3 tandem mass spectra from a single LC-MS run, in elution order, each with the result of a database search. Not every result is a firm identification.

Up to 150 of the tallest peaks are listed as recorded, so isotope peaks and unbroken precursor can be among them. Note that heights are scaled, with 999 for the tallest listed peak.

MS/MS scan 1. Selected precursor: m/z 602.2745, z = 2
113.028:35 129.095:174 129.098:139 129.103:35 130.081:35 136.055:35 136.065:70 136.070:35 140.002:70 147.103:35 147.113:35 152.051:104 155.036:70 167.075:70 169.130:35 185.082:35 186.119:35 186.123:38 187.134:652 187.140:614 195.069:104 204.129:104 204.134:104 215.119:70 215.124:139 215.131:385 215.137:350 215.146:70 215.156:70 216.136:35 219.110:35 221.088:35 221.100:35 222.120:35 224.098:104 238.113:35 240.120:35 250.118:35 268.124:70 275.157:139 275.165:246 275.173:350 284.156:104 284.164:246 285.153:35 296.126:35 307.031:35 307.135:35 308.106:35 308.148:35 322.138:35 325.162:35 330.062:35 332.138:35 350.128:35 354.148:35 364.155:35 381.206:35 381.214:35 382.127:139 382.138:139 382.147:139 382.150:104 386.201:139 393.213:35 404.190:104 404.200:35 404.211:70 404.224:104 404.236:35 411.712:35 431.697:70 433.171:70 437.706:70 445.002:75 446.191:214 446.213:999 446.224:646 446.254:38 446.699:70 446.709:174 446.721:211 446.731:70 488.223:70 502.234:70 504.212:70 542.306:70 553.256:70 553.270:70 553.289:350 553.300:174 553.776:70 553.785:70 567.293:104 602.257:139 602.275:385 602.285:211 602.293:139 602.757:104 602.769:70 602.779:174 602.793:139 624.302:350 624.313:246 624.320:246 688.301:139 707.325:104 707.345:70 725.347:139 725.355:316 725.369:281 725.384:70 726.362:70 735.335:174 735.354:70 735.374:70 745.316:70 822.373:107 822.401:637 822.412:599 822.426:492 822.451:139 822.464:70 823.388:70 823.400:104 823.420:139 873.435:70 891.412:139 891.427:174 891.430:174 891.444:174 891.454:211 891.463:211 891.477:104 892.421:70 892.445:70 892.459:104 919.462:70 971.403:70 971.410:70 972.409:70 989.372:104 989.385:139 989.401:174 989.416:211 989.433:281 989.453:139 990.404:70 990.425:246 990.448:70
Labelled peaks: y9-H3PO4++ (446.213), y8+ (822.401), b2+ (215.137), y3+ (275.173), p-H3PO4++ (553.289), y6+ (624.302), b3-H3PO4+ (284.164), y9-H3PO4+ (891.427), y9+ (989.401), b3+ (382.138), y4-H2O+ (386.201), y7+ (725.347), y2+ (204.134), y4+ (404.211), y7-H2O+ (707.345), y9-H2O+ (971.403), y9-H2O+ isotope (972.409), y2-H2O+ (186.123), y1-H2O+ (129.103), y1+ (147.113), int(TGY) (322.138), a3+ (354.148), b4-H3PO4+ (381.214), y8++ (411.712)
First choice: TLS(+79.97)PTGYEAGK
Probability: 0.99
Other candidates: none found
Elemental formula: C49H79N12O21P
Precursor mass error: +10.3 ppm

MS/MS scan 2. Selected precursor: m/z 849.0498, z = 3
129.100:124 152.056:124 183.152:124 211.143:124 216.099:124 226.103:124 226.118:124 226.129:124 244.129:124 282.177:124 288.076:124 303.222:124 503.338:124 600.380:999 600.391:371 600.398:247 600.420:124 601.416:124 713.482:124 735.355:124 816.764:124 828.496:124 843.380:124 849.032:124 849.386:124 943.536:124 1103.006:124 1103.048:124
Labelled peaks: y5+ (600.380), b2-H2O+ (226.118), b2+ (244.129), y4+ (503.338), y6+ (713.482), y7+ (828.496), p-NH3+++ (843.380), y8+ (943.536)
First choice: DKPLATYS(+79.97)DDGDDEDDLPLSKR
Probability: 0.30
Other candidates: DKPLAT(+79.97)YSDDGDDEDDLPLSKR, 0.20; DKPLATY(+79.97)SDDGDDEDDLPLSKR, 0.10; another sequence or form, 0.40

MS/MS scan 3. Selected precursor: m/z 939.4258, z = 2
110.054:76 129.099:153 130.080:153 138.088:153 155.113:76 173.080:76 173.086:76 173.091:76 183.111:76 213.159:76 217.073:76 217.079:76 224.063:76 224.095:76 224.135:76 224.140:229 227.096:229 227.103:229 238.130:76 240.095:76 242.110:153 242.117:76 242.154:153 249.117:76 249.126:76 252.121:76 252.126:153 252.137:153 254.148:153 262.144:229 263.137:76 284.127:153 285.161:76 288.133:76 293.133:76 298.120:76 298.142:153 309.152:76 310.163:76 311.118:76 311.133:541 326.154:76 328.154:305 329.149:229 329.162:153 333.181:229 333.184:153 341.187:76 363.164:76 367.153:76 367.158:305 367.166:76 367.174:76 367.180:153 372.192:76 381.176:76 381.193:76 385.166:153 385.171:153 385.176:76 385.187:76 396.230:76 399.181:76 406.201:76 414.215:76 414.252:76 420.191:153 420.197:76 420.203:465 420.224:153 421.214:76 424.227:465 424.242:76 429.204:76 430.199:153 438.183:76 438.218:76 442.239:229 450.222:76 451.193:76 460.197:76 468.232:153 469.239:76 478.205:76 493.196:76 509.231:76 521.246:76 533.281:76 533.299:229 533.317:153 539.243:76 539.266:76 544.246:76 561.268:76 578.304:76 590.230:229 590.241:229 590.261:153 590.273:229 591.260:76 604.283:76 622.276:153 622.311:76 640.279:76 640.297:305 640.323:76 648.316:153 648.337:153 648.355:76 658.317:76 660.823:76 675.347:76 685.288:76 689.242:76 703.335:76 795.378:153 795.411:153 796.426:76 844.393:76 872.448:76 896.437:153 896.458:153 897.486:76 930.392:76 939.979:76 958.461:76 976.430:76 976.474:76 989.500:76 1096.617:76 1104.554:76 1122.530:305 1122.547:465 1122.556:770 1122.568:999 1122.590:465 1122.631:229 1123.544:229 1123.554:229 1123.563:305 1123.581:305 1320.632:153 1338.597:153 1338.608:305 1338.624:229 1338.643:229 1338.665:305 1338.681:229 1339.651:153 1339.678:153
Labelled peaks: y4+ (420.203), y10+ (1122.530), y12+ (1338.608), y2+ (262.144), b4-H3PO4+ (329.149), y3+ (333.181), y5+ (533.299), y6+ (648.316), y7+ (795.378), y8+ (896.437), b2+ (173.091), b3-H2O+ (242.117), b7-H3PO4+ (658.317), p-H2O++ (930.392)
First choice: ATSS(+79.97)IDTPETFDLSADK
Probability: 0.40
Other candidates: ATS(+79.97)SIDTPETFDLSADK, 0.40; ATSSIDT(+79.97)PETFDLSADK, 0.15

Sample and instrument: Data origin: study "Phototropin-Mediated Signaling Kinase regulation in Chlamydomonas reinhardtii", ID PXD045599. The sample was prepared from Chlamydomonas reinhardtii. Proteins were proteolysed with trypsin. Instrument = TripleTOF 5600.